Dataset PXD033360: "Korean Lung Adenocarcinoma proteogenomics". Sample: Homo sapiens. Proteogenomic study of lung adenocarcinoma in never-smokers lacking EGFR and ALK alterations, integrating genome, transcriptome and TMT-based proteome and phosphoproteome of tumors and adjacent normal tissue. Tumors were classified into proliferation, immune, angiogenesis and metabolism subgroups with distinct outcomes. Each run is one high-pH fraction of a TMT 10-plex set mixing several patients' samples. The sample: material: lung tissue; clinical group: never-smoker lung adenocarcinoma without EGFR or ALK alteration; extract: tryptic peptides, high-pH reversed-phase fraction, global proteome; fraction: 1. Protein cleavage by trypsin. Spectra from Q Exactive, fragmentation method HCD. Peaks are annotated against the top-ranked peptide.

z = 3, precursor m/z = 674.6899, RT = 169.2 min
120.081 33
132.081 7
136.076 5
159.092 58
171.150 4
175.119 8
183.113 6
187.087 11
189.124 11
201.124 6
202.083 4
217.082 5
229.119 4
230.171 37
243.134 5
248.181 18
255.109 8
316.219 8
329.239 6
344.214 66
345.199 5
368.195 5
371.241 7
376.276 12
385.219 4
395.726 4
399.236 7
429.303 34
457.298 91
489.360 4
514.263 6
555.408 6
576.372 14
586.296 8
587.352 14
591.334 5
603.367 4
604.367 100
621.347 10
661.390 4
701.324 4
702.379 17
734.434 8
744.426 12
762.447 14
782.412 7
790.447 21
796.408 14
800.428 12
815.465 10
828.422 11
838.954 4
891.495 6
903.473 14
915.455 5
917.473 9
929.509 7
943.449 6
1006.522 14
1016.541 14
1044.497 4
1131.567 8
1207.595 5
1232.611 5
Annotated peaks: 189.124 -> y2 +VA, 587.352 -> y5 +RIE, 702.379 -> y6 +D, 815.465 -> y7 +L, 929.509 -> y8 +N, 1016.541 -> y9 +S, 1131.567 -> y10 +D, 1232.611 -> y11 +T, 344.214 -> b1 +[+229.1629]-N, 457.298 -> b2 +I, 604.367 -> b3 +F, 790.447 -> b4 +W, 891.495 -> b5 +T, 1006.522 -> b6 +D, 1207.595 -> b8 +SN, 796.408 -> b11^2 +LDR, 917.473 -> b13^2 +IE, 316.219 -> a1, 429.303 -> a2, 576.372 -> a3, 762.447 -> a4, 201.124 -> internal LD-CO, 202.083 -> internal SN, 217.082 -> internal TD, 229.119 -> internal LD, 243.134 -> internal IE, 385.219 -> internal LDR, 399.236 -> internal RIE, 514.263 -> internal DRIE, 120.081 -> immonium F, 159.092 -> immonium W, 230.171 -> cleaved tag
Putative IDs:
1. [+229.1629]-NIFWTDSNLDRIEVA [99%]
Theoretical neutral mass: 2021.0421 Da | Intensity explained: 73% | Bonds covered: 12 of 14 | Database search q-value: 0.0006 | Measured neutral mass: 2021.048 Da | Specificity: one end was not made by the enzyme | Residues whose order the peaks leave open: I12-E13, V14-A15